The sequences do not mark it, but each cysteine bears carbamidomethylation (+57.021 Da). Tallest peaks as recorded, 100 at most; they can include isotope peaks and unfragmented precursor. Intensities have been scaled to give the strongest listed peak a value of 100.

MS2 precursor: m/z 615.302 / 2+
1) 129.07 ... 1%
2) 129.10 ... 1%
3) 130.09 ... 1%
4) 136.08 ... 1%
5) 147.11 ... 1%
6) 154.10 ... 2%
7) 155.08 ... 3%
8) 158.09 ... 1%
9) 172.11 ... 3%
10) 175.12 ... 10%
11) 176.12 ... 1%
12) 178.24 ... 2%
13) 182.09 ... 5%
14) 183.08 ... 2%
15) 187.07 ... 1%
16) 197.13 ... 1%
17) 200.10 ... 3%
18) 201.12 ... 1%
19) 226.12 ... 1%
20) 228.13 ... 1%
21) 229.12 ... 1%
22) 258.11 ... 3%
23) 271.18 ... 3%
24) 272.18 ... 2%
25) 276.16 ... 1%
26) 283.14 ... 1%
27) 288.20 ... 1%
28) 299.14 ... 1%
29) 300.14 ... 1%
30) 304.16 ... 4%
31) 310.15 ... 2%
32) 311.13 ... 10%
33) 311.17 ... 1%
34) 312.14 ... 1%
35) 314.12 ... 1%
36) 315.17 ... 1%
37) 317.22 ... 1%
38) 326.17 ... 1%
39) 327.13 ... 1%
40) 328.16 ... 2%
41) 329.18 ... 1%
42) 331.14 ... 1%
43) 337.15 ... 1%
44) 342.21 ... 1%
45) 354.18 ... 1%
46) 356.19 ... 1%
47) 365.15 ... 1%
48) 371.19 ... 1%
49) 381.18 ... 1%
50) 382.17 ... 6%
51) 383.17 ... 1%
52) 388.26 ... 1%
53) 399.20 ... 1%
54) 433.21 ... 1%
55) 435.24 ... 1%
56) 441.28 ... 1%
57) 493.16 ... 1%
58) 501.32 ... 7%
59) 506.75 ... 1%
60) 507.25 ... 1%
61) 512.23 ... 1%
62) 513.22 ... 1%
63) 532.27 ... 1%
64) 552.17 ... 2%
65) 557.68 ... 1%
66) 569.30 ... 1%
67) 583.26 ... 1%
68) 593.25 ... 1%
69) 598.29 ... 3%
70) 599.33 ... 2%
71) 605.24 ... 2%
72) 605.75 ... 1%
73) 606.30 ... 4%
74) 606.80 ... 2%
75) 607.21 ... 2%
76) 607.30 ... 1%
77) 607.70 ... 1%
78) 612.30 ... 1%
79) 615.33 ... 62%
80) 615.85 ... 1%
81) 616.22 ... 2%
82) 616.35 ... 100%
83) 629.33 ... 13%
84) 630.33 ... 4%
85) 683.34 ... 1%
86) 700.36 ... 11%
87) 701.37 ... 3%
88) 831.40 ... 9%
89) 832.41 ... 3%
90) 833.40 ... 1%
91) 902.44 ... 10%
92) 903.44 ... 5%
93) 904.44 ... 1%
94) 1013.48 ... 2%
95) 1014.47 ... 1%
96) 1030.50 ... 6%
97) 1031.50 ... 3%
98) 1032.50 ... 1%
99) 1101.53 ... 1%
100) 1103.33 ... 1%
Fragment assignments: 175.12 (y1), 304.16 (y2), 433.21 (y3), 532.27 (y4), 629.33 (y5), 315.17 (y5^2+), 700.36 (y6), 831.40 (y7), 902.44 (y8), 1030.50 (y9), 200.10 (b2), 328.16 (b3), 399.20 (b4), 158.09 (y1-NH3), 612.30 (y5-NH3), 683.34 (y6-NH3), 1013.48 (y9-NH3), 506.75 (y9-H2O^2+), 182.09 (b2-H2O), 183.08 (b2-NH3), 310.15 (b3-H2O), 311.13 (b3-NH3), 382.17 (b4-NH3), 512.23 (b5-H2O), 513.22 (b5-NH3), 583.26 (b6-H2O), 172.11 (a2), 606.30 (precursor-H2O^2+), 197.13 (int(PV)), 201.12 (int(VE-CO)), 229.12 (int(VE)), 326.17 (int(PVE)), 331.14 (int(QAM)), 176.12 (y1 isotope), 312.14 (b3-NH3 isotope), 383.17 (b4-NH3 isotope), 507.25 (y9-H2O^2+ isotope), 606.80 (precursor-H2O^2+ isotope), 607.30 (precursor-H2O^2+ 2nd isotope), 630.33 (y5 isotope), 701.37 (y6 isotope), 832.41 (y7 isotope), 903.44 (y8 isotope), 904.44 (y8 2nd isotope), 1014.47 (y9-NH3 isotope), 1031.50 (y9 isotope), 1032.50 (y9 2nd isotope)
Proposed sequence: QAQAMAPVEER [99%]
Modified residues: none
Formula: C50H84N16O18S
Bond coverage: 9 of 10
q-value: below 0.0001
Residues the ladder does not order: Q1-A2

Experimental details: Species: Moorella thermoacetica ATCC 39073. Digestion enzyme: trypsin. Instrument and fragmentation method: Orbitrap Fusion Lumos, HCD.